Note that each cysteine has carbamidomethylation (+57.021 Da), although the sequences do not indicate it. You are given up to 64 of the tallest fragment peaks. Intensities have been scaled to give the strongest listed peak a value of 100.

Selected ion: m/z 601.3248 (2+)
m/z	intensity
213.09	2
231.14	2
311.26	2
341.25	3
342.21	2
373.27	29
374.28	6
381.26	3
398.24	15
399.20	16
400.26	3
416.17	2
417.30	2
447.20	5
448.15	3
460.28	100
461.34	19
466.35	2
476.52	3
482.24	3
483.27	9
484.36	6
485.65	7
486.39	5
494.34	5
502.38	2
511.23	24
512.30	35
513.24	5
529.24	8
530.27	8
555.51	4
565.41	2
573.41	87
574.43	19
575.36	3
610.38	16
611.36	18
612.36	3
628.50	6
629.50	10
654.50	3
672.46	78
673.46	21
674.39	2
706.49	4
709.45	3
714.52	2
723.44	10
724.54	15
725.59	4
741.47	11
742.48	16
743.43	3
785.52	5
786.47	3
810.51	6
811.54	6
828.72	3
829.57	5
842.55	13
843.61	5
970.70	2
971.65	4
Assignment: ETQ[+0.9840]GLVLSPTR
Confidence in the match: 0.95
Close rivals: nothing close
Formula: C51H88N14O19; Calculated mass: 1200.6350 Da; Precursor error: +0.0 ppm; Explained intensity: 73%; Bonds covered: 7 of 10; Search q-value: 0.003; From protein: Probable eukaryotic initiation factor 4A (TCDM_08391, V5ASE8); Position in protein: 91-101; Precursor neutral mass: 1200.635 Da; Order not fixed by the main ion series: E1-T2, P9-R11
Annotated peaks:
y4 460.28
y5 573.41
y6 672.46
b5-H2O 512.30
y3 373.27
y6 13C 673.46
y5 13C 574.43
y4 13C 461.34
b6-H2O 611.36
b7 742.48
b4-H2O 399.20
b7-H2O 724.54
y8 842.55
b6 629.50
b5 530.27
y3 13C 374.28
y7 785.52
b8 829.57
y8 13C 843.61
y9^2 486.39
y9 971.65
b7-H2O 13C 725.59
b7 13C 743.43
y6-H2O 654.50
y7 13C 786.47
b2-H2O 213.09
b2 231.14
a5 502.38

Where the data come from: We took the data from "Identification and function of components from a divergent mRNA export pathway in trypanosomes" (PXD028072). Species of origin: Trypanosoma cruzi Dm28c. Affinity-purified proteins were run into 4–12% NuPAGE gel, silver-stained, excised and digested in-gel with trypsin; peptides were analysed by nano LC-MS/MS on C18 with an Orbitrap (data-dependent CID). Sample details: strain: Dm28c; treatment: pull-down bait TceIF4AIII. Enzyme: trypsin. The measurements were made on LTQ Orbitrap XL ETD. The fragment scans are low resolution (about ±0.5 m/z).